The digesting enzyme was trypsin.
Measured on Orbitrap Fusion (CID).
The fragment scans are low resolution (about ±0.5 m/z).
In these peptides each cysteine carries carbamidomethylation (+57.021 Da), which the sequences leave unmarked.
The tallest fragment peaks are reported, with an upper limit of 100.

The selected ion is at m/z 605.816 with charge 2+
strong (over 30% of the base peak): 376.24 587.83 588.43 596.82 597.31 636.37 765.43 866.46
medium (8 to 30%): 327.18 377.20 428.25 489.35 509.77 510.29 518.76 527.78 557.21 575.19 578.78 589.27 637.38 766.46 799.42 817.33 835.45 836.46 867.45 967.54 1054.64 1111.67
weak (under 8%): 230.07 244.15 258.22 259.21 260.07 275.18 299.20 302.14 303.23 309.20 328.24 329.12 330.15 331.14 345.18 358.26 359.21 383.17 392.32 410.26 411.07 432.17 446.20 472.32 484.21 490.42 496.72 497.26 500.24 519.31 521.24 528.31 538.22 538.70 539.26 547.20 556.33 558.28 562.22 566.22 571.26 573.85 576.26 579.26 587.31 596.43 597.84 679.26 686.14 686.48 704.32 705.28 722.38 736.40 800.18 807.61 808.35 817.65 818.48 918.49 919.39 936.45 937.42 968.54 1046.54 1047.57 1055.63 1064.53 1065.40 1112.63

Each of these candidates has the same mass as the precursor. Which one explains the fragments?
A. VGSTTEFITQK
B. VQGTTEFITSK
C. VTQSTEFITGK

VGSTTEFITQK, option A.

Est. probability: 99%
Peaks accounted for: 244.15: b3, 258.22: y2-NH3, 275.18: y2, 327.18: b4-H2O, 345.18: b4, 376.24: y3, 377.20: y3+i, 428.25: b5-H2O, 446.20: b5, 489.35: y4, 490.42: y4+i, 518.76: y9-H2O²⁺, 527.78: y9²⁺, 556.33: y10²⁺, 557.21: b6-H2O, 558.28: b6-H2O+i, 575.19: b6, 576.26: b6+i, 596.82: parent-H2O²⁺, 636.37: y5, 637.38: y5+i, 704.32: b7-H2O, 705.28: b7-H2O+i, 722.38: b7, 765.43: y6, 766.46: y6+i, 835.45: b8, 836.46: b8+i, 866.46: y7, 867.45: y7+i, 918.49: b9-H2O, 919.39: b9-H2O+i, 936.45: b9, 937.42: b9+i, 967.54: y8, 968.54: y8+i, 1046.54: b10-H2O, 1054.64: y9, 1055.63: y9+i, 1064.53: b10, 1065.40: b10+i, 1111.67: y10, 1112.63: y10+i